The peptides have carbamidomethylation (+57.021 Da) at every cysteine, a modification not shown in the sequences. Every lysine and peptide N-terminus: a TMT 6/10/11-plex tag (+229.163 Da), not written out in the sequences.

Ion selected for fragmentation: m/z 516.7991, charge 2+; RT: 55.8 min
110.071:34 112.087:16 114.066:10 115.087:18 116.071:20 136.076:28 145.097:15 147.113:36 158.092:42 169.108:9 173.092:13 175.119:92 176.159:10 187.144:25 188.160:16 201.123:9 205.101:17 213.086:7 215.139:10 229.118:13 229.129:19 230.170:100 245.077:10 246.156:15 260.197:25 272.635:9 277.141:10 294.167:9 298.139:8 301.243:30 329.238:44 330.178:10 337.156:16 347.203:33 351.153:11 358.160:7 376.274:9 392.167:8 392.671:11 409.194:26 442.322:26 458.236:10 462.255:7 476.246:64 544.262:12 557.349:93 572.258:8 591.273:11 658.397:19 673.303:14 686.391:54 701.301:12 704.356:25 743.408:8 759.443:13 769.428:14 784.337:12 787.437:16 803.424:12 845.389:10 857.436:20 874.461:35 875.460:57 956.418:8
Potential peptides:
* VLDETAR (prob. 99%)
Modified residues: only the fixed ones
Calculated mass: 1031.5814 Da
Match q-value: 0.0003
Order taken from the database: none
Peak labels:
R-NH3 immonium: 112.087
int(TA-CO): 145.097
y1-NH3: 158.092
int(TA): 173.092
y1: 175.119
int(LD-CO): 201.123
int(LD): 229.118
y2-NH3: 229.129
intact tag: 230.170
int(DE): 245.077
y2: 246.156
a1: 301.243
b1: 329.238
y3-NH3: 330.178
y3: 347.203
int(LDE): 358.160
b2: 442.322
y4-H2O: 458.236
y4: 476.246
b3: 557.349
y5: 591.273
a4: 658.397
b4: 686.391
y6: 704.356
a5: 759.443
b5-H2O: 769.428
b5: 787.437

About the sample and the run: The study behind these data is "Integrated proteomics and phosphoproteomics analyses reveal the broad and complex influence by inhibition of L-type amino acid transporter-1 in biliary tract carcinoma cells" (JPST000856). Species sampled: Homo sapiens. Experimental condition: strain: KKU-100; material: biliary tract cancer cells; extract: whole proteome. Enzyme: trypsin. Data were collected on Q Exactive.